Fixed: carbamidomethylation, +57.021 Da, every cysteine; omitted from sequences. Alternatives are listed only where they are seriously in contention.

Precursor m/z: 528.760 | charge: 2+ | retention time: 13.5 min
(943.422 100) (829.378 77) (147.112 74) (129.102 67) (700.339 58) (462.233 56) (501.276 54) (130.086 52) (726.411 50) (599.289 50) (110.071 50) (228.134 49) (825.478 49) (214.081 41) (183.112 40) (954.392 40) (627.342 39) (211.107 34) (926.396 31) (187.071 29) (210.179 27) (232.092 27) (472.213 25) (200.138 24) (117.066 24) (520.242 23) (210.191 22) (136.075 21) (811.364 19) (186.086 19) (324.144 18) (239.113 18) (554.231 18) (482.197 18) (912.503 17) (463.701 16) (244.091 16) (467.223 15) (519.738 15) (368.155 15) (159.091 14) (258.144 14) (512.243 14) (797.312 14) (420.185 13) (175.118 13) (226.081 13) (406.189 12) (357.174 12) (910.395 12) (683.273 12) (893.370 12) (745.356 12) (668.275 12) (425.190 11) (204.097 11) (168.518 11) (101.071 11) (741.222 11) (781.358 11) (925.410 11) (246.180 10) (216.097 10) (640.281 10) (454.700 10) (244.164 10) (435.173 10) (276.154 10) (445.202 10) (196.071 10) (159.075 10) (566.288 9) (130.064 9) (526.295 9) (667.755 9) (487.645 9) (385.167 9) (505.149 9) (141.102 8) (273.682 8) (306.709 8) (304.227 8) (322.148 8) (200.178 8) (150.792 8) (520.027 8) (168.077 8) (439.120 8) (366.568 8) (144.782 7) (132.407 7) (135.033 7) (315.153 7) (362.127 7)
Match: LNETHWEK (confidence 0.99)
PTMs: none
Formula: C47H69N13O15
Calculated mass: 1055.5036 Da
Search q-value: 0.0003
Protein match: Uncharacterized protein LOC116296661 (LOC116296661, A0A6P8I7A6)
Protein positions: 11-18
Precursor neutral mass: 1055.505 Da
Order not fixed by the main ion series: none
Annotated peaks:
147.112  y1
276.154  y2
462.233  y3
599.289  y4
700.339  y5
829.378  y6
943.422  y7
472.213  y7 2+
228.134  b2
357.174  b3
781.358  b6
910.395  b7
129.102  y1-H2O
130.086  y1-NH3
258.144  y2-H2O
445.202  y3-NH3
811.364  y6-H2O
406.189  y6-H2O 2+
925.410  y7-H2O
926.396  y7-NH3
463.701  y7-NH3 2+
211.107  b2-NH3
893.370  b7-NH3
200.138  a2
520.242  p-NH3 2+
216.097  NE-CO internal
226.081  NE-H2O internal
239.113  TH internal
244.091  NE internal
324.144  HW internal
368.155  ETH internal
425.190  THW internal
482.197  NETH internal
554.231  ETHW internal
110.071  immonium H
159.091  immonium W

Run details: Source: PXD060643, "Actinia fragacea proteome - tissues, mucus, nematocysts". This sample is of Actinia fragacea origin. Cleavage enzyme: trypsin. Mass spectrometer: Q Exactive HF.